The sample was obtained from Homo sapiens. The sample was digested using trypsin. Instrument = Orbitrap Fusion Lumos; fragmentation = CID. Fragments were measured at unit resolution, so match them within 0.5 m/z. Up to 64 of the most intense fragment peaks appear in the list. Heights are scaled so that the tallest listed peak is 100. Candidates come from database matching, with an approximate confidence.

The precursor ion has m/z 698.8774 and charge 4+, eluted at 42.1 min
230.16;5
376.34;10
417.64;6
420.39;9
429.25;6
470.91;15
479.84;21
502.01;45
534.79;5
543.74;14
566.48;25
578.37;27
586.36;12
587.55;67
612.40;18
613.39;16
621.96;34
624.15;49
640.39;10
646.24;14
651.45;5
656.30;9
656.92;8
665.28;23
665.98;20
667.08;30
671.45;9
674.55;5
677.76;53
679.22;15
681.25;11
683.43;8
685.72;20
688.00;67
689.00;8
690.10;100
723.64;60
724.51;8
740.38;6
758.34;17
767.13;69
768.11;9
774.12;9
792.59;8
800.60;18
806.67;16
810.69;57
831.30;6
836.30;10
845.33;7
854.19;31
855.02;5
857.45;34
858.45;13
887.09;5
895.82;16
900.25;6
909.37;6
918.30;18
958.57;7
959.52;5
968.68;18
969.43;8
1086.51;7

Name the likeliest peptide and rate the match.
[TMT6plex]-NPETSVTQSSSAQDEPATK[TMT6plex]K[TMT6plex]
Probability: 99%
Close rivals: none in contention

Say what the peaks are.
376.34 y1; 502.01 y5^2; 566.48 y6^2; 587.55 b9^2; 612.40 y13^3; 621.96 b10-H2O^2; 624.15 y7^2; 646.24 y14^3; 671.45 b4; 674.55 b11^2; 688.00 y8^2; 723.64 y9^2; 740.38 b5-H2O; 758.34 b5; 767.13 y10^2; 774.12 b13^2; 810.69 y11^2; 831.30 b14^2; 854.19 y12^2; 857.45 b6; 858.45 b6 iso1; 887.09 b15-H2O^2; 895.82 b15^2; 918.30 y13^2; 958.57 b7; 959.52 b7 iso1; 968.68 y14^2; 1086.51 b8